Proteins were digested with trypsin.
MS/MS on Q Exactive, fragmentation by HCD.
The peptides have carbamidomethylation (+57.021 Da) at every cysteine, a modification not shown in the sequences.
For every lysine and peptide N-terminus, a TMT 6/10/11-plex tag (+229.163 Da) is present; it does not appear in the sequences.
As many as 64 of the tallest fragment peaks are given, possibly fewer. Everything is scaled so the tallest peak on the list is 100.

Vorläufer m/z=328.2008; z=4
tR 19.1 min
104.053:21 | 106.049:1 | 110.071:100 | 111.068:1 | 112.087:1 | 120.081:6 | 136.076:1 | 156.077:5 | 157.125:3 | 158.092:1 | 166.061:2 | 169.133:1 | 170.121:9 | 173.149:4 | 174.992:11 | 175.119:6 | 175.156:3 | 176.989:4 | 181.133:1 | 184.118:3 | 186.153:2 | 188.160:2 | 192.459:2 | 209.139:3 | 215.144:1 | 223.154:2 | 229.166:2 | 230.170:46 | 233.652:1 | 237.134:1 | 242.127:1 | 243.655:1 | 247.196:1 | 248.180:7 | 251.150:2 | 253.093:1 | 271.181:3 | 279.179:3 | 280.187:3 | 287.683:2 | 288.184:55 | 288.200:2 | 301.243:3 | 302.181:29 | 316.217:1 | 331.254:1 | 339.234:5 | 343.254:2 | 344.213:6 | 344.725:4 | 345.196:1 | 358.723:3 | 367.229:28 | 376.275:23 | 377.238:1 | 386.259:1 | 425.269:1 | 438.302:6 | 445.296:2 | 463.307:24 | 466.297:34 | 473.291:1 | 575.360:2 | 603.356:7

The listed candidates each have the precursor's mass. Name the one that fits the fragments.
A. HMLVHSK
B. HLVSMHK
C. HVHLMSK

Candidate C, HVHLMSK. Matched b and y fragment ions: 4 for A, 3 for B and 9 for C.

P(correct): 98%
Labelled peaks: [(104.053, "imm M"), (110.071, "imm H"), (184.118, "b1^2"), (209.139, "VH-CO internal"), (223.154, "y2-H2O^2"), (230.170, "tag ion"), (233.652, "b2^2"), (237.134, "VH internal"), (251.150, "HL internal"), (302.181, "b3^2"), (339.234, "a1"), (358.723, "b4^2"), (367.229, "b1"), (376.275, "y1"), (438.302, "a2"), (445.296, "y2-H2O"), (463.307, "y2"), (466.297, "b2"), (575.360, "a3"), (603.356, "b3")]